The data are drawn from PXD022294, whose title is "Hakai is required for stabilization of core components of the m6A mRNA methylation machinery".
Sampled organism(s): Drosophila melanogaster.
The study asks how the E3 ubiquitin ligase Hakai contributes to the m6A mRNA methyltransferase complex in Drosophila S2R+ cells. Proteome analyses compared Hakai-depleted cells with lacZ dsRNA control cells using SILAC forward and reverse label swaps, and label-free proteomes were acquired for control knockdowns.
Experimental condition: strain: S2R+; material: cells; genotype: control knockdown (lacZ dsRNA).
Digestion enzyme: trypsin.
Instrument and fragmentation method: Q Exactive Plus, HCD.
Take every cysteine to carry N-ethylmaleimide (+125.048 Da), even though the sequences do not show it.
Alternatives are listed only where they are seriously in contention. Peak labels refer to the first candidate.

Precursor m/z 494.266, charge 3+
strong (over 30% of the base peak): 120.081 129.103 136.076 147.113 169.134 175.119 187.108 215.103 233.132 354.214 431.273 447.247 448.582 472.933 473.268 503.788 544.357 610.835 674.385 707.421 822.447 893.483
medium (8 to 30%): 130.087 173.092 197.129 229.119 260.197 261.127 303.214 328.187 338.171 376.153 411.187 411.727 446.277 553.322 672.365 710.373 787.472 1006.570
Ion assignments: 233.13 a2+; 136.08 Imm-Y; 503.79 y8++; 473.27 prec-CH4SO+++ isotope; 354.21 y5++; 893.48 y7+; 472.93 prec-CH4SO+++; 447.25 y7++; 431.27 y3+; 822.45 y6+; 610.84 y10++; 175.12 y1+; 707.42 y5+; 544.36 y4+; 215.10 int DV; 187.11 int DV-CO; 553.32 y9++; 328.19 int LDV; 261.13 b2+; 710.37 b7-CH4SO+; 1006.57 y8+; 303.21 y2+; 229.12 int LD; 411.73 y6++; 197.13 b2-CH4SO+; 376.15 b3+
Call: M(ox)LDVLADYLQKR (near certain, 99%)
PTMs: oxidation on M1; Intensity explained: 73%; Cleavages seen: 10 of 11; Species: Drosophila melanogaster; Observed mass: 1479.776 Da; Order not shown by the fragments: M1-L2